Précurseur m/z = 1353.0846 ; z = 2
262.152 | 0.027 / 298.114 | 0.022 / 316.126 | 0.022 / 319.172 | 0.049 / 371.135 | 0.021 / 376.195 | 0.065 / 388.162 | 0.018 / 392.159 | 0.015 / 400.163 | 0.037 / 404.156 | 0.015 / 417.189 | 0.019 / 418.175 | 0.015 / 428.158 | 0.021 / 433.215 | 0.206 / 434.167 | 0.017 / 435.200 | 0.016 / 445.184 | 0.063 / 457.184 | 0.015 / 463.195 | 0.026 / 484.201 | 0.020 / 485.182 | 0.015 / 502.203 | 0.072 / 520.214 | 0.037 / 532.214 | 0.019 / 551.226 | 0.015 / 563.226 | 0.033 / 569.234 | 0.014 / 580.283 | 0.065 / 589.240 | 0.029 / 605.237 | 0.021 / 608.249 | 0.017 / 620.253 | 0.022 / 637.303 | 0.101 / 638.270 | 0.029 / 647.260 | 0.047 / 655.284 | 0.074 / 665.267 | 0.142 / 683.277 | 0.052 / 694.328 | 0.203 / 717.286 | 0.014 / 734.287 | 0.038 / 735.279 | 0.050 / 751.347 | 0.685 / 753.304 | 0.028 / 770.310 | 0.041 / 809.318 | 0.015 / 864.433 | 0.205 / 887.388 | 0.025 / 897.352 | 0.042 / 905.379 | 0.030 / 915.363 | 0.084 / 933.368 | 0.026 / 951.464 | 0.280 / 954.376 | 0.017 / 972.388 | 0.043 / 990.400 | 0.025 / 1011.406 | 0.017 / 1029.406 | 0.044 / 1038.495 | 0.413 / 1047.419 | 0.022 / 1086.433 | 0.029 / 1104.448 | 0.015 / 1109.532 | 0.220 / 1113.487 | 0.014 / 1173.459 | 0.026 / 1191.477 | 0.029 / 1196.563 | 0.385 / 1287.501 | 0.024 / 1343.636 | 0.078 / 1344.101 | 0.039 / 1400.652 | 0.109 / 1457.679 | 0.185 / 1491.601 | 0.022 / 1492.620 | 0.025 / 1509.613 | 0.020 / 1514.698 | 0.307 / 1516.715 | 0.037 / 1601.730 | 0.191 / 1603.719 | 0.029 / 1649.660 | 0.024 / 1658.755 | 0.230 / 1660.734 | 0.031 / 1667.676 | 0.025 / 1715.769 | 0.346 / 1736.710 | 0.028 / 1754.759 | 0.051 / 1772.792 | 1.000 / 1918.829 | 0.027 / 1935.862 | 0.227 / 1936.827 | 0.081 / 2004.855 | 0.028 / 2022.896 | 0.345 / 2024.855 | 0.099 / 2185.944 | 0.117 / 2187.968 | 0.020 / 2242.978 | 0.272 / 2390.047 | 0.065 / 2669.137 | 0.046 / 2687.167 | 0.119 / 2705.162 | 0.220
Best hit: GGGGSFGYSYGGGSGGGFSASSLGGGFGGGSR
Assignment confidence: high, 99%
Close rivals: none close
Modified residues: none
Monoisotopic mass: 2704.1538 Da
Error: +0.3 ppm
Matched intensity: 86%
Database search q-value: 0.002
Observed mass: 2704.155 Da
Stretches of unproven order: G1-S5, S31-R32
Ions assigned: 262.15 y2; 298.11 b5-H2O; 316.13 b5; 319.17 y3; 376.20 y4; 433.22 y5; 435.20 a6; 445.18 b6-H2O; 463.20 b6; 502.20 b7-H2O; 520.21 b7; 580.28 y6; 637.30 y7; 655.28 a8; 665.27 b8-H2O; 683.28 b8; 694.33 y8; 751.35 y9; 770.31 b9; 864.43 y10; 905.38 a10; 915.36 b10-H2O; 933.37 b10; 951.46 y11; 972.39 b11-H2O; 990.40 b11; 1029.41 b12-H2O; 1038.50 y12; 1047.42 b12; 1086.43 b13-H2O; 1104.45 b13; 1109.53 y13; 1113.49 y26-NH3++; 1173.46 b14-H2O; 1191.48 b14; 1196.56 y14; 1287.50 b16-H2O; 1343.64 y15; 1400.65 y16; 1457.68 y17; 1491.60 b18-H2O; 1509.61 b18; 1514.70 y18; 1601.73 y19; 1649.66 b20-H2O; 1658.76 y20; 1667.68 b20; 1715.77 y21; 1736.71 b21-H2O; 1772.79 y22; 1918.83 y23-NH3; 1935.86 y23; 1936.83 b23-H2O; 2022.90 y24; 2185.94 y25; 2242.98 y26; 2390.05 y27; 2705.16 parent

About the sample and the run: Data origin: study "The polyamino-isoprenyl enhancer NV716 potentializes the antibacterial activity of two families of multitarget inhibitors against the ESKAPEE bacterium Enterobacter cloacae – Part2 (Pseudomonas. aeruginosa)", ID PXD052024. Material from Pseudomonas aeruginosa BWHPSA046 was analysed. Cleaved with trypsin. The peptides were measured on Q Exactive Plus. Multiply charged fragments may be listed at their singly charged m/z, since the data were charge-deconvoluted.